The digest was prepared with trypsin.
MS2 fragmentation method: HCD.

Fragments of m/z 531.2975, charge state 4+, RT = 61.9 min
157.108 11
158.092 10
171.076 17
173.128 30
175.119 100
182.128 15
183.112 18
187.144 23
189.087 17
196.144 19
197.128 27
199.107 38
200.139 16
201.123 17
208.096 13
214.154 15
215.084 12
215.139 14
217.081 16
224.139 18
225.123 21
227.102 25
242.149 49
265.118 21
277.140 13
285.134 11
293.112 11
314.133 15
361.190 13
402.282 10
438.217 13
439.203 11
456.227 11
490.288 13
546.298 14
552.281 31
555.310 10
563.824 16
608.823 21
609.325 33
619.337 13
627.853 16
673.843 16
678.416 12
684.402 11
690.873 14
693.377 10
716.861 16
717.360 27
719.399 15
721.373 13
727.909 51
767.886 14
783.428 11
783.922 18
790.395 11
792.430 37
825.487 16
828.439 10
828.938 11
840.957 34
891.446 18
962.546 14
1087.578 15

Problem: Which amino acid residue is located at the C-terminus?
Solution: Arginine (R)

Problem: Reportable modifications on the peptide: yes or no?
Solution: Nope.

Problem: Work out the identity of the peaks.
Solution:
175.12,y1+ +R
402.28,y3+ +KV
490.29,y7++
563.82,y8++ +F
627.85,y9++ +Q
727.91,y11++ +SL
792.43,y12++ +E
840.96,y13++ +P
242.15,b2+ +IQ
157.11,y1-H2O+
158.09,y1-NH3+
678.42,y5-NH3+
825.49,y6-NH3+
962.55,y7-NH3+
555.31,y8-NH3++
619.34,y9-NH3++
719.40,y11-NH3++
783.43,y12-H2O++
783.92,y12-NH3++
224.14,b2-H2O+
225.12,b2-NH3+
214.15,a2+
173.13,internal VT-CO
183.11,internal VT-H2O
189.09,internal ES-CO
199.11,internal TP
201.12,internal VT
217.08,internal ES
227.10,internal PE
285.13,internal FH
314.13,internal PES

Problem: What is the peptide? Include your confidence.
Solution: IQVTPESLQFHFHRKVR [confident]

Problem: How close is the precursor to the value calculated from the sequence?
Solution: By calculation the m/z is 531.2972, which means an error of +0.6 ppm.

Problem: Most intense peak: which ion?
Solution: Assignment for m/z 175.119: y1+, i.e. the last residue (R), charge 1+.